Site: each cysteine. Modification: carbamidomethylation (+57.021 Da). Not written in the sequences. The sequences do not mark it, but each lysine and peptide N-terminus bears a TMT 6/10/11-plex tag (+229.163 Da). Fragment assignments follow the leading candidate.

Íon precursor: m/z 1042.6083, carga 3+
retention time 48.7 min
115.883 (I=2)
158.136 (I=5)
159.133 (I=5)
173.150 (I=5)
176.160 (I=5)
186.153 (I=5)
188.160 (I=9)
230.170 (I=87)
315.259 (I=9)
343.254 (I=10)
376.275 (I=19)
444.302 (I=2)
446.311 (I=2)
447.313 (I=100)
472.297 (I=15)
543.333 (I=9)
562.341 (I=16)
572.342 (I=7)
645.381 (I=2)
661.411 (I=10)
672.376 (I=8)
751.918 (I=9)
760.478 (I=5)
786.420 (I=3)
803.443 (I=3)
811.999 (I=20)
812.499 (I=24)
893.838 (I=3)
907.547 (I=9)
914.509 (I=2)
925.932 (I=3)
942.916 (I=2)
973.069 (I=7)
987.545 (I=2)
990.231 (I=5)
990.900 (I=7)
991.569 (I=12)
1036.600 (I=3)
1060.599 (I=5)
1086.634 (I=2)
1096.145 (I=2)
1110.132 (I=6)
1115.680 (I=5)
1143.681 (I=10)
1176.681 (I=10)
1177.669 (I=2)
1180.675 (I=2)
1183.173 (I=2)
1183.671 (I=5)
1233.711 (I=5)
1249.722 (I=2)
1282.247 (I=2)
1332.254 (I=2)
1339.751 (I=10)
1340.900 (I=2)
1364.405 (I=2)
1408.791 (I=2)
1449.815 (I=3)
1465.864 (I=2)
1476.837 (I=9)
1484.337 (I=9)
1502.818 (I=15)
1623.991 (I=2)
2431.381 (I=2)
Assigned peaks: 376.275: y1 +K | 447.313: y2 +A | 562.341: y3 +D | 661.411: y4 +V | 760.478: y5 +V | 907.547: y6 +F | 1180.675: y9 +SSV | 343.254: b1 +I | 472.297: b2 +E | 543.333: b3 +A | 1060.599: b13^2+ | 1110.132: b14^2+ +V | 1183.671: b15^2+ +F | 786.420: b10-17^2+ | 315.259: a1 | 444.302: a2 | 1036.600: prec-18^3+ | 230.170: intact tag
Ranked matches:
#1 IEAQNKP(+15.99)FDAKSSVFVVDAK [favoured, 70%]

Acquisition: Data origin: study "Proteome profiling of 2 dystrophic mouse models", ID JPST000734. The sample under study is from Mus musculus. Sample conditions: strain: C57BL/6 background; material: tibialis anterior muscle; health: mixed: healthy and Duchenne muscular dystrophy models; multiplexed genotypes: wild type, mdx, mdx52 (3 mice each); fraction: IEF fraction 66. Cleaved with trypsin. Acquisition: HCD on Q Exactive.